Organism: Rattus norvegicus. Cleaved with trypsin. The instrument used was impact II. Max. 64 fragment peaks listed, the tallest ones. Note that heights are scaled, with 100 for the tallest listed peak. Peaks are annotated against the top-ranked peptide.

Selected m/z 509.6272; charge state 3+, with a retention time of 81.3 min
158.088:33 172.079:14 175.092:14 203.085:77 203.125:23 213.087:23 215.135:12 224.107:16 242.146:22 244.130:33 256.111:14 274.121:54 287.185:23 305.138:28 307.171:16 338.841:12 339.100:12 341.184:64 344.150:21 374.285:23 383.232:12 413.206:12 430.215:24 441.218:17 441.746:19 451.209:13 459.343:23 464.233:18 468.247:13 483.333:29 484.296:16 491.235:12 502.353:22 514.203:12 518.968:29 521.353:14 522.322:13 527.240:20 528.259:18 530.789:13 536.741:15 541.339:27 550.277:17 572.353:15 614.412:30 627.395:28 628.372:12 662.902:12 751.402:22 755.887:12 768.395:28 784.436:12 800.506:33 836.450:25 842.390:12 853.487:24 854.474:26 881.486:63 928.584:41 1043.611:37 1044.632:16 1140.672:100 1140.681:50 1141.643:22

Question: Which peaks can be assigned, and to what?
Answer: a2 175.09 | b2 203.09 | b3-H2O 256.11 | b3 274.12 | int PDK 341.18 | y8++ 522.32 | y5 614.41 | y10++ 627.40 | y11++ 662.90 | y6 800.51 | y7 928.58 | y8 1043.61 | y9 1140.68

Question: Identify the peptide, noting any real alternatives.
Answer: AMAIPDKWIQLLK [0.99]

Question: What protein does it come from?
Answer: 1,4-alpha-glucan branching enzyme (Gbe1, A0A0G2JTB2), residues 436 to 448.

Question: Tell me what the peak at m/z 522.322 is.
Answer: The peak at m/z 522.322 is y8++: the last 8 residues (DKWIQLLK), charge 2+.

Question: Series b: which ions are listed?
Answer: b2 and b3.

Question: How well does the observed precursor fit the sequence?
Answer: The calculated value is m/z 509.6303, and the resulting error is -6.1 ppm.